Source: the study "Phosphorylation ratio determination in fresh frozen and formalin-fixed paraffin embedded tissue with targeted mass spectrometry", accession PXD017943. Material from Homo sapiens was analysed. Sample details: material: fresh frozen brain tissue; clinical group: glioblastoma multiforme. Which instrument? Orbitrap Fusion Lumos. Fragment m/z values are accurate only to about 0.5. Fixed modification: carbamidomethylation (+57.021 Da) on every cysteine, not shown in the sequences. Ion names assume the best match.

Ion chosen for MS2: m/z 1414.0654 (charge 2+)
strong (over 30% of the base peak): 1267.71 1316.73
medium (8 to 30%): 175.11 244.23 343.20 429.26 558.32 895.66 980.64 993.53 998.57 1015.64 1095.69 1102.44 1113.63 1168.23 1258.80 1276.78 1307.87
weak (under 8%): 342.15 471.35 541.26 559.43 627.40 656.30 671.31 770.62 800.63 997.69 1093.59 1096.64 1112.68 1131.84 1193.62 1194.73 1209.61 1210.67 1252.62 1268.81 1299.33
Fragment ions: 175.11: y1; 244.23: y2-H3PO4; 342.15: y2; 343.20: y3-H3PO4; 429.26: b4; 471.35: y4-H3PO4; 541.26: b5-NH3; 558.32: b5; 559.43: b5 13C; 627.40: b6-H3PO4; 656.30: y5; 800.63: y7-H3PO4; 1095.69: y9-H3PO4; 1096.64: y9-H3PO4 13C; 1193.62: y9; 1194.73: b21-H3PO4 2+; 1209.61: b11-H3PO4; 1210.67: y10-H3PO4
Ranking: {"KANDES[+79.9663]NEHSDVIDS[+79.9663]QELSKVS[+79.9663]R": 0.60, "KANDESNEHS[+79.9663]DVIDS[+79.9663]QELSKVS[+79.9663]R": 0.15, "KANDES[+79.9663]NEHS[+79.9663]DVIDSQELSKVS[+79.9663]R": 0.10, "KANDES[+79.9663]NEHSDVIDS[+79.9663]QELS[+79.9663]KVSR": 0.05}
Taxon: Homo sapiens
Measured neutral mass: 2826.116 Da